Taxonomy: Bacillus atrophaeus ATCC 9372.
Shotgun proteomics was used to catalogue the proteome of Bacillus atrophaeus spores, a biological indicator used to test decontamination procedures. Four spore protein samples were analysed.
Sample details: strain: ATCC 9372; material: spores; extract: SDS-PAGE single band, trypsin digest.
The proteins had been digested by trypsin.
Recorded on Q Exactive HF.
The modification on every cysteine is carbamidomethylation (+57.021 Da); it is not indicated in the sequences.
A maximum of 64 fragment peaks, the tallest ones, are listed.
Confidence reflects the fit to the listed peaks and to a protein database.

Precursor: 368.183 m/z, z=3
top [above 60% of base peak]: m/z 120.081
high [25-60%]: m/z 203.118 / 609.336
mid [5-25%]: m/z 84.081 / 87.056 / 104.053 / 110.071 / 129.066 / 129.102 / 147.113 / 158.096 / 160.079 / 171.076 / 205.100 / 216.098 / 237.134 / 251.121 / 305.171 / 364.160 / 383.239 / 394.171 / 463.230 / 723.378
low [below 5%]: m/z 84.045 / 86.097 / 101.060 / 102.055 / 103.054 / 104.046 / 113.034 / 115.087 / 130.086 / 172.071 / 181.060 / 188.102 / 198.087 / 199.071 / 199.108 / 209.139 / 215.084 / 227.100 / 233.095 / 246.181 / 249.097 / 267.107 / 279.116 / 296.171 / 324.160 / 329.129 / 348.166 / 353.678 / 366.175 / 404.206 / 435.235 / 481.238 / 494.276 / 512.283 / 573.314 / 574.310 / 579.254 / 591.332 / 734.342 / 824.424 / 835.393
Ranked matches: {"FMTNPEHVK": "very strong, 99%"}
Mods: none
Formula: C49H75N13O14S
Share of listed intensity explained: 74%
Source protein: DEAD-box ATP-dependent RNA helicase CshA (cshA, A0ABM5M4I0)
Protein positions: 197-205
Taxon: Bacillus atrophaeus
Fragment annotation:
- 84.045: imm. E-H2O
- 84.081: imm. K-NH3
- 87.056: imm. N
- 102.055: imm. E
- 104.053: imm. M
- 110.071: imm. H
- 120.081: imm. F
- 129.102: y1-H2O
- 130.086: y1-NH3
- 147.113: y1
- 188.102: internal TN-CO
- 198.087: internal TN-H2O
- 199.108: internal PE-CO
- 205.100: internal MT-CO
- 209.139: internal HV-CO
- 215.084: internal MT-H2O
- 216.098: internal TN
- 227.100: internal PE
- 233.095: internal MT
- 237.134: internal HV
- 246.181: y2
- 249.097: internal EH-H2O
- 251.121: a2
- 267.107: internal EH
- 279.116: b2
- 305.171: y5++
- 348.166: internal EHV-H2O
- 353.678: y6-NH3++
- 364.160: internal PEH
- 366.175: internal EHV
- 383.239: y3
- 404.206: y7-NH3++
- 463.230: internal PEHV
- 494.276: y4-H2O
- 512.283: y4
- 609.336: y5
- 723.378: y6
- 824.424: y7